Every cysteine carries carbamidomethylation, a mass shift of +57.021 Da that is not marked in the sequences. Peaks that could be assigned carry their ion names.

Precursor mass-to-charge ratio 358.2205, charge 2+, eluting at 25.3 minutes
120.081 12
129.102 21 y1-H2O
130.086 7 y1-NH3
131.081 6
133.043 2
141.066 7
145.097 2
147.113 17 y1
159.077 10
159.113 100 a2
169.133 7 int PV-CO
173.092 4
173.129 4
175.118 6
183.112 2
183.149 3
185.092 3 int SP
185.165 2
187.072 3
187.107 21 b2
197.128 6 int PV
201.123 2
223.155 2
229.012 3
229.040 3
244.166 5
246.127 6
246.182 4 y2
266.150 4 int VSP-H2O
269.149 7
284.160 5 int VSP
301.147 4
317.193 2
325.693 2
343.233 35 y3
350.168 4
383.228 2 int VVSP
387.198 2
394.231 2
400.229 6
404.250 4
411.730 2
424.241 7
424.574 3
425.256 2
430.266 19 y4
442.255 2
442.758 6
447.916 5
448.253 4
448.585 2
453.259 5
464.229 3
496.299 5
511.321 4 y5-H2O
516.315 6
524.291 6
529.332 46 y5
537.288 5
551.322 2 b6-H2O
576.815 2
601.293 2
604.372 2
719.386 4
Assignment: SVVSPVK
Confidence: 98%
Modified residues: none
Formula: C32H58N8O10
Monoisotopic mass: 714.4276 Da
Mass error: -1.6 ppm
Matched intensity: 62%
Protein match: Ankyrin-3 (ANK3, Q12955)
Observed mass: 714.426 Da
Order not shown by the fragments: S1-V2

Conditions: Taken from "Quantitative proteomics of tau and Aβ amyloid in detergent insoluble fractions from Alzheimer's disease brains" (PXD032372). Sampled organism(s): Homo sapiens. Conditions of this sample: material: frontal cortex; clinical group: Alzheimer's disease. Enzyme: trypsin. MS2 spectra: HCD, acquired on Orbitrap Eclipse.